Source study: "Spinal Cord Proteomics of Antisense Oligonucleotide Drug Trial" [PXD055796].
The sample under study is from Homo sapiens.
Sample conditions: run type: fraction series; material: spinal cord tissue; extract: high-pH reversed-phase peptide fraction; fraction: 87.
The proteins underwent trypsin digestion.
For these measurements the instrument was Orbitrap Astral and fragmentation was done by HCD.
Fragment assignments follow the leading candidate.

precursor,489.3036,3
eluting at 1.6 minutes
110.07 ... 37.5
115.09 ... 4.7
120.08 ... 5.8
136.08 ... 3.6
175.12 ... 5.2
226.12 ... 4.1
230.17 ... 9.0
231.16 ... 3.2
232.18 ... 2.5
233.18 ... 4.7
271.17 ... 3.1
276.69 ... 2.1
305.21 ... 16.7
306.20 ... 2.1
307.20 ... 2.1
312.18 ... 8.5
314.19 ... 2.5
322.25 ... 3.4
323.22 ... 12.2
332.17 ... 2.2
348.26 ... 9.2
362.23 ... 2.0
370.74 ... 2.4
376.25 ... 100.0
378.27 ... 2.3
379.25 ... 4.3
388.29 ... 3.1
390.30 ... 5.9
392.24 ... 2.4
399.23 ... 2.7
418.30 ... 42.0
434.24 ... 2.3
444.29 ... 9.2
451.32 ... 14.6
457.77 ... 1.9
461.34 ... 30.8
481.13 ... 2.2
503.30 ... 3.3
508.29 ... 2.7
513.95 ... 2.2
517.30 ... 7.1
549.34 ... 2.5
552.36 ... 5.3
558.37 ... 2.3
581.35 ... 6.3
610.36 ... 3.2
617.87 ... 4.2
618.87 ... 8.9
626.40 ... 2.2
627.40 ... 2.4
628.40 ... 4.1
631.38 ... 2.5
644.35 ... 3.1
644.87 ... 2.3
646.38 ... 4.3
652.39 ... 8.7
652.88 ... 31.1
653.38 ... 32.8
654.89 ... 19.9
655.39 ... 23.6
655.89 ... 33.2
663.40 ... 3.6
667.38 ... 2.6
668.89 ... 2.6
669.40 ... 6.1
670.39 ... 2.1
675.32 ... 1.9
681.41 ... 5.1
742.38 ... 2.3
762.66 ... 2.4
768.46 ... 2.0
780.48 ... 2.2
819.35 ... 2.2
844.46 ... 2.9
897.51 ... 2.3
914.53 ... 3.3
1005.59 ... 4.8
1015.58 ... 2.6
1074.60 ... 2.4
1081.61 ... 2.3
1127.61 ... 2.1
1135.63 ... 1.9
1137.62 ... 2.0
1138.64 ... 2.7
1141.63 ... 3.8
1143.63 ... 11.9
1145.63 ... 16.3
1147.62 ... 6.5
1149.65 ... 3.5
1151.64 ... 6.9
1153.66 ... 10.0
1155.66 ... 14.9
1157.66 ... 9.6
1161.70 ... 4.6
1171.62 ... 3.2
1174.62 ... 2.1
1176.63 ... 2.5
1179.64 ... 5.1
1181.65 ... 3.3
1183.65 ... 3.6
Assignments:
451.32	y1+
552.36	y2+
276.69	y2++
681.41	y3+
780.48	y4+
1005.59	y6+
503.30	y6++
231.16	b1++
558.37	b2+
914.53	b5+
457.77	b5++
1015.58	b6+
508.29	b6++
663.40	y3-H2O+
271.17	b2-NH3++
669.40	b3-NH3+
768.46	b4-NH3+
897.51	b5-NH3+
305.21	intact tag
Peptide candidates:
- (tmtpro)-RPQVETK(tmtpro) 0.90
Precursor error: -1.4 ppm | Observed mass: 1464.889 Da